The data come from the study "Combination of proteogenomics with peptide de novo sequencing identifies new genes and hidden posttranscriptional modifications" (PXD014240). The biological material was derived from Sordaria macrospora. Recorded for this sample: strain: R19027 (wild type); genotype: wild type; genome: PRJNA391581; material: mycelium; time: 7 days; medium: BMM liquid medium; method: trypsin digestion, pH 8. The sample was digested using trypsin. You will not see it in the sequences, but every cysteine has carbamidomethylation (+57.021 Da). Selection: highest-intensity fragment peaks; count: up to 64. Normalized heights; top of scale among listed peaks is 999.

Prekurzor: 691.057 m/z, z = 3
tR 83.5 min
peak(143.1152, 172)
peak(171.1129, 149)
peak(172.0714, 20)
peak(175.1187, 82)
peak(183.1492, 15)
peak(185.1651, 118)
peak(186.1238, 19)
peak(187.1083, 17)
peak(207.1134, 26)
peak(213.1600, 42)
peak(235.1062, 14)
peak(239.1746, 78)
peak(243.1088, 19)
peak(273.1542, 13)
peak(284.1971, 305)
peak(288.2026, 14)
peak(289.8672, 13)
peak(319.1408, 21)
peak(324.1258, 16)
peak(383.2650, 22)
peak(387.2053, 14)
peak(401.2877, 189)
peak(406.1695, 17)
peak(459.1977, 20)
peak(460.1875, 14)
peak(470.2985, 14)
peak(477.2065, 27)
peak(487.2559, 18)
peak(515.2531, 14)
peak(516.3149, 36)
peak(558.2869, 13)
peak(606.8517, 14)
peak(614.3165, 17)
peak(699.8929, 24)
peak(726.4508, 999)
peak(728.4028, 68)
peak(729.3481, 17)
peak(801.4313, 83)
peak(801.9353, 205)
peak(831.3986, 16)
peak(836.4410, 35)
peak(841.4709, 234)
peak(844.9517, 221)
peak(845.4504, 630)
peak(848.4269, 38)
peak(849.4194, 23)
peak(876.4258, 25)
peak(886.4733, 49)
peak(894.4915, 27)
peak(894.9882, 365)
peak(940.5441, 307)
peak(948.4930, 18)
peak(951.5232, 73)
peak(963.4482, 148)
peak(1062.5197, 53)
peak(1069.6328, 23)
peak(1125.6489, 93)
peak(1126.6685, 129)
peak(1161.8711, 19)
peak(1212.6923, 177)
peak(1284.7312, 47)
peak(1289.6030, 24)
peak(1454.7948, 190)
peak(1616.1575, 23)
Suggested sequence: GLIVSFGNASGKVDPLDILR - very high, 99%
Modifications: none; Molecular formula: C93H155N25O28; Theoretical neutral mass: 2070.1473 Da; Bond coverage: 13 of 19; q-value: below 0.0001; Taxon: Sordaria macrospora; Precursor neutral mass: 2070.149 Da
Fragment annotation:
peak(143.1152, 172) [a2]
peak(171.1129, 149) [b2]
peak(172.0714, 20) [internal-GN]
peak(175.1187, 82) [y1]
peak(183.1492, 15) [?]
peak(185.1651, 118) [internal-IV-CO]
peak(186.1238, 19) [internal-GK]
peak(187.1083, 17) [internal-VS]
peak(207.1134, 26) [internal-SF-CO]
peak(213.1600, 42) [internal-IV]
peak(235.1062, 14) [internal-SF]
peak(239.1746, 78) [?]
peak(243.1088, 19) [internal-GNA]
peak(273.1542, 13) [internal-SGK]
peak(284.1971, 305) [b3]
peak(288.2026, 14) [y2]
peak(289.8672, 13) [?]
peak(319.1408, 21) [internal-FGN]
peak(324.1258, 16) [?]
peak(383.2650, 22) [b4]
peak(387.2053, 14) [?]
peak(401.2877, 189) [y3]
peak(406.1695, 17) [internal-SFGN]
peak(459.1977, 20) [?]
peak(460.1875, 14) [?]
peak(470.2985, 14) [b5]
peak(477.2065, 27) [?]
peak(487.2559, 18) [?]
peak(515.2531, 14) [?]
peak(516.3149, 36) [y4]
peak(558.2869, 13) [?]
peak(606.8517, 14) [y11^2]
peak(614.3165, 17) [?]
peak(699.8929, 24) [?]
peak(726.4508, 999) [y6]
peak(728.4028, 68) [?]
peak(729.3481, 17) [?]
peak(801.4313, 83) [y15^2]
peak(801.9353, 205) [?]
peak(831.3986, 16) [?]
peak(836.4410, 35) [y16-NH3^2]
peak(841.4709, 234) [y7]
peak(844.9517, 221) [y16^2]
peak(845.4504, 630) [?]
peak(848.4269, 38) [?]
peak(849.4194, 23) [?]
peak(876.4258, 25) [?]
peak(886.4733, 49) [?]
peak(894.4915, 27) [y17^2]
peak(894.9882, 365) [?]
peak(940.5441, 307) [y8]
peak(948.4930, 18) [?]
peak(951.5232, 73) [?]
peak(963.4482, 148) [?]
peak(1062.5197, 53) [?]
peak(1069.6328, 23) [?]
peak(1125.6489, 93) [?]
peak(1126.6685, 129) [?]
peak(1161.8711, 19) [?]
peak(1212.6923, 177) [y11]
peak(1284.7312, 47) [?]
peak(1289.6030, 24) [?]
peak(1454.7948, 190) [y14]
peak(1616.1575, 23) [?]